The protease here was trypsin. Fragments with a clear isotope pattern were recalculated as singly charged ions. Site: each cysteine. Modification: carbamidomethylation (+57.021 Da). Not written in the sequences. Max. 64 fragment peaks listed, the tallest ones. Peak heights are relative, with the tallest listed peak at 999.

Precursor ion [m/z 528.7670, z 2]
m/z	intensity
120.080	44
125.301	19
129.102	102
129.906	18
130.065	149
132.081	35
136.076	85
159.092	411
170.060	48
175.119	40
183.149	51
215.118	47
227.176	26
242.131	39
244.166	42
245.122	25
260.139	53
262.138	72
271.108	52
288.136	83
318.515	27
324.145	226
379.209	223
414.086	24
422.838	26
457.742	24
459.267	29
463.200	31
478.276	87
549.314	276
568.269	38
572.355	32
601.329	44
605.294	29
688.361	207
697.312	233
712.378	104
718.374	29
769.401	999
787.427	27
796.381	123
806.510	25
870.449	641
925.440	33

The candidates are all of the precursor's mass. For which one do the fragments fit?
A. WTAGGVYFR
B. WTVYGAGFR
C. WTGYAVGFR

The answer is WTGYAVGFR, option C. How many b and y ions match? 4 for A, 5 for B and 8 for C.

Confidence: 99%
Fragment assignments:
y7: 769.401
y8: 870.449
W immonium: 159.092
y5: 549.314
y3: 379.209
y6: 712.378
y4: 478.276
Y immonium: 136.076
b2: 288.136
a2: 260.139
F immonium: 120.080
y1: 175.119